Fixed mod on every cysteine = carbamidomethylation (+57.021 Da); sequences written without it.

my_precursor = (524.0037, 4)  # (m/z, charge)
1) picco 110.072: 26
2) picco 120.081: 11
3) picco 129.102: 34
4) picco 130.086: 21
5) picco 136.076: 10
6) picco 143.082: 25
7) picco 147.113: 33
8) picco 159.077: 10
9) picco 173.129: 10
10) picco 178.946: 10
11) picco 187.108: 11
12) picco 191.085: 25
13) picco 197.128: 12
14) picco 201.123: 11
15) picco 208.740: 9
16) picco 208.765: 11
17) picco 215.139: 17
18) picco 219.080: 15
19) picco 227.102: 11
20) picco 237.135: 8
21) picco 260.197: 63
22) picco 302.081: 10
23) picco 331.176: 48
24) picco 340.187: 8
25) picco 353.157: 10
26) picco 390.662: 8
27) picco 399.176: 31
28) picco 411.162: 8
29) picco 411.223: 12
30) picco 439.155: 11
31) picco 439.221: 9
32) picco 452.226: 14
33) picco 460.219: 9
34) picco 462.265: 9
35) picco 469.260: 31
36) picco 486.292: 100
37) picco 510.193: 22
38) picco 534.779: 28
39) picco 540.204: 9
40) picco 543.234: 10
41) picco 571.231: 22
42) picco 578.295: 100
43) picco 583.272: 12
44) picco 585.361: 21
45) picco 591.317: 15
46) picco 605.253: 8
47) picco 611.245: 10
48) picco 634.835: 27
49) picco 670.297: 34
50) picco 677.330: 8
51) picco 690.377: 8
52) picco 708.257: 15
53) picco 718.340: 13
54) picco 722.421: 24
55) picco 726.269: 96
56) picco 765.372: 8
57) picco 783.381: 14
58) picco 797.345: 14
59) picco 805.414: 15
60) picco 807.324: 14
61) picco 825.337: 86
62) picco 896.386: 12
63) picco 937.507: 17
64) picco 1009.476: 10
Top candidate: GEDHATDVLSMSQHVPELK
Assignment confidence: 99%
Theoretical neutral mass: 2091.9895 Da
Precursor error: -1.8 ppm
Explained intensity: 68%
Order taken from the database: G1-H4, S12-Q13, P16-E17
Labelled peaks:
1) picco 110.072: 26 (Imm-H)
2) picco 120.081: 11 (?)
3) picco 129.102: 34 (y1-18)
4) picco 130.086: 21 (y1-17)
5) picco 136.076: 10 (?)
6) picco 143.082: 25 (?)
7) picco 147.113: 33 (y1)
8) picco 159.077: 10 (a2)
9) picco 173.129: 10 (int LS-28)
10) picco 178.946: 10 (?)
11) picco 187.108: 11 (?)
12) picco 191.085: 25 (int SM-28)
13) picco 197.128: 12 (int VP)
14) picco 201.123: 11 (int LS)
15) picco 208.740: 9 (?)
16) picco 208.765: 11 (?)
17) picco 215.139: 17 (?)
18) picco 219.080: 15 (int SM)
19) picco 227.102: 11 (int PE)
20) picco 237.135: 8 (int HV)
21) picco 260.197: 63 (y2)
22) picco 302.081: 10 (?)
23) picco 331.176: 48 (?)
24) picco 340.187: 8 (int PEL)
25) picco 353.157: 10 (int SQH)
26) picco 390.662: 8 (?)
27) picco 399.176: 31 (?)
28) picco 411.162: 8 (a4)
29) picco 411.223: 12 (?)
30) picco 439.155: 11 (b4)
31) picco 439.221: 9 (?)
32) picco 452.226: 14 (int SQHV)
33) picco 460.219: 9 (?)
34) picco 462.265: 9 (?)
35) picco 469.260: 31 (y8^2+)
36) picco 486.292: 100 (y4)
37) picco 510.193: 22 (b5)
38) picco 534.779: 28 (y9^2+)
39) picco 540.204: 9 (?)
40) picco 543.234: 10 (?)
41) picco 571.231: 22 (?)
42) picco 578.295: 100 (y10^2+)
43) picco 583.272: 12 (?)
44) picco 585.361: 21 (y5)
45) picco 591.317: 15 (?)
46) picco 605.253: 8 (?)
47) picco 611.245: 10 (b6)
48) picco 634.835: 27 (y11^2+)
49) picco 670.297: 34 (?)
50) picco 677.330: 8 (?)
51) picco 690.377: 8 (?)
52) picco 708.257: 15 (b7-18)
53) picco 718.340: 13 (?)
54) picco 722.421: 24 (y6)
55) picco 726.269: 96 (b7)
56) picco 765.372: 8 (?)
57) picco 783.381: 14 (?)
58) picco 797.345: 14 (a8)
59) picco 805.414: 15 (?)
60) picco 807.324: 14 (b8-18)
61) picco 825.337: 86 (b8)
62) picco 896.386: 12 (?)
63) picco 937.507: 17 (y8)
64) picco 1009.476: 10 (?)

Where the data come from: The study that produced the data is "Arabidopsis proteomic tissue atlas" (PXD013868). Sampled organism(s): Arabidopsis thaliana. Experimental condition: strain: Columbia-0; genotype: wild type. Proteins were proteolysed with trypsin. Recorded with HCD fragmentation (instrument: Q Exactive HF).